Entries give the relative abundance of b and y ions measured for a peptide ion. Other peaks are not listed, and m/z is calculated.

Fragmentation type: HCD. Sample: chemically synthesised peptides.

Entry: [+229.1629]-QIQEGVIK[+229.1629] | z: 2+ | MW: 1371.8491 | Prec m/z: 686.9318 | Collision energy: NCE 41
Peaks
- 358.229 1000 <b1>
- 376.276 570 <y1>
- 471.313 350 <b2>
- 489.360 350 <y2>
- 588.428 70 <y3>
- 599.371 280 <b3>
- 645.450 300 <y4>
- 728.414 210 <b4>
- 774.492 170 <y5>
- 785.435 330 <b5>
- 884.504 250 <b6>
- 902.551 120 <y6>
- 997.588 80 <b7>
- 1015.635 130 <y7>
//

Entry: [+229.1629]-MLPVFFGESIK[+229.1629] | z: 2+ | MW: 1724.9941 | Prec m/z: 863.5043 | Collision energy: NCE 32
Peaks
- 361.211 680 <b1>
- 376.276 270 <y1>
- 474.295 1000 <b2>
- 489.360 80 <y2>
- 571.348 40 <b3>
- 576.392 200 <y3>
- 626.861 40 <y9++>
- 670.416 160 <b4>
- 683.403 50 <y10++>
- 705.434 40 <y4>
- 762.456 240 <y5>
- 817.484 150 <b5>
- 909.524 220 <y6>
- 964.553 90 <b6>
- 1021.574 30 <b7>
- 1056.593 220 <y7>
- 1150.617 80 <b8>
- 1155.661 60 <y8>
- 1237.649 60 <b9>
- 1252.714 910 <y9>
- 1350.733 40 <b10>
- 1365.798 160 <y10>
//

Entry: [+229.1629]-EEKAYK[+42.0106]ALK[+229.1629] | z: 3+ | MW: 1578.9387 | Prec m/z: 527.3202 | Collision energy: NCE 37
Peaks
- 308.679 40 <b3++>
- 365.755 30 <y4++>
- 376.276 700 <y1>
- 489.360 710 <y2>
- 560.397 1000 <y3>
- 616.350 200 <b3>
- 687.387 250 <b4>
- 730.502 340 <y4>
- 850.451 170 <b5>
- 893.566 40 <y5>
- 964.603 10 <y6>
- 1020.556 20 <b6>
//

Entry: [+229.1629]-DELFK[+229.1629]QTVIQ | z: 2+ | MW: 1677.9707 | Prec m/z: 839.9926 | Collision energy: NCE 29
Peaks
- 147.076 60 <y1>
- 260.160 50 <y2>
- 345.197 150 <b1>
- 474.240 90 <b2>
- 546.329 70 <b5++>
- 546.834 40 <y7++>
- 587.324 60 <b3>
- 588.335 70 <y5>
- 610.358 130 <b6++>
- 660.882 460 <b7++>
- 710.416 1000 <b8++>
- 734.392 40 <b4>
- 766.958 910 <b9++>
- 945.593 30 <y6>
- 1092.661 50 <y7>
- 1205.745 40 <y8>
//

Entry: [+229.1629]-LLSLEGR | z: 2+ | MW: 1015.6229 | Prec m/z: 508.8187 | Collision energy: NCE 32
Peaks
- 175.119 200 <y1>
- 232.140 1000 <y2>
- 343.254 230 <b1>
- 361.183 30 <y3>
- 456.338 170 <b2>
- 474.267 20 <y4>
- 543.370 290 <b3>
- 561.299 130 <y5>
- 656.454 320 <b4>
- 674.383 320 <y6>
- 785.497 880 <b5>
- 842.518 190 <b6>
//

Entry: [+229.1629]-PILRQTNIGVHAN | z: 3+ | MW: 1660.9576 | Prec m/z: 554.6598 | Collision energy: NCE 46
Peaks
- 133.061 220 <y1>
- 204.098 80 <y2>
- 327.223 10 <b1>
- 341.157 90 <y3>
- 355.250 70 <b4++>
- 419.279 20 <b5++>
- 440.307 180 <b2>
- 469.803 70 <b6++>
- 497.247 10 <y5>
- 526.824 650 <b7++>
- 553.391 120 <b3>
- 583.366 180 <b8++>
- 611.877 1000 <b9++>
- 661.411 70 <b10++>
- 709.492 20 <b4>
- 1052.641 50 <b7>
- 1222.747 80 <b9>
//

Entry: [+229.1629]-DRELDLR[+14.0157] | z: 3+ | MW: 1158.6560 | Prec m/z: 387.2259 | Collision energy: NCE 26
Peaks
- 189.135 110 <y1>
- 251.153 80 <b2++>
- 302.219 890 <y2>
- 315.674 60 <b3++>
- 345.197 100 <b1>
- 372.216 20 <b4++>
- 408.240 70 <y6++>
- 417.246 190 <y3>
- 429.730 1000 <b5++>
- 486.272 40 <b6++>
- 530.330 50 <y4>
- 659.372 30 <y5>
//